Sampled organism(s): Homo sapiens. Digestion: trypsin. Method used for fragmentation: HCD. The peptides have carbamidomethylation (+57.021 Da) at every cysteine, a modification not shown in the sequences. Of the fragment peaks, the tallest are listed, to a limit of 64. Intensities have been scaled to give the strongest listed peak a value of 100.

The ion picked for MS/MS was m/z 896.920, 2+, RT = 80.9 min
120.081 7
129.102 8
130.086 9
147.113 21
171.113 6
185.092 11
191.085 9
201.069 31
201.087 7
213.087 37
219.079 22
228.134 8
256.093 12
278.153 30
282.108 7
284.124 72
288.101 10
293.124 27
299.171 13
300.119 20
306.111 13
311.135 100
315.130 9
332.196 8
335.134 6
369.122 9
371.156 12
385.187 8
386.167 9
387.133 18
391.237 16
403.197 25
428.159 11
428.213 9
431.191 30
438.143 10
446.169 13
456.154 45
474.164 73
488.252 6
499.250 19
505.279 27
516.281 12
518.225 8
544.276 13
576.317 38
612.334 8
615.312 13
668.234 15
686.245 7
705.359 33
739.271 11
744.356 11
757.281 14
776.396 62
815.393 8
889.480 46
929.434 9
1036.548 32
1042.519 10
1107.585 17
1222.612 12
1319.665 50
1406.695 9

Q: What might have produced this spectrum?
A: [Gln->pyro-Glu]-QGSMSPDAFLAEANLMK [0.99]

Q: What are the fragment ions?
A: 120.081 = F immonium | 129.102 = y1-H2O | 130.086 = y1-NH3 | 147.113 = y1 | 185.092 = int. SP | 191.085 = int. SM-CO | 201.069 = int. SM-H2O | 201.087 = int. AE | 213.087 = int. PD | 219.079 = int. SM | 228.134 = int. NL | 256.093 = b3 | 278.153 = y2 | 282.108 = int. SPD-H2O | 284.124 = int. PDA | 288.101 = int. SMS-H2O | 299.171 = int. ANL | 300.119 = int. SPD | 306.111 = int. SMS | 315.130 = int. EAN | 332.196 = int. AFL | 369.122 = b4-H2O | 371.156 = int. SPDA | 386.167 = int. AEAN | 387.133 = b4 | 391.237 = y3 | 428.213 = int. EANL | 431.191 = int. PDAF | 446.169 = a5 | 456.154 = b5-H2O | 474.164 = b5 | 488.252 = y4-NH3 | 505.279 = y4 | 544.276 = int. PDAFL | 576.317 = y5 | 615.312 = int. PDAFLA | 668.234 = b7-H2O | 686.245 = b7 | 705.359 = y6 | 739.271 = b8-H2O | 757.281 = b8 | 776.396 = y7 | 889.480 = y8 | 1036.548 = y9 | 1107.585 = y10 | 1222.612 = y11 | 1319.665 = y12 | 1406.695 = y13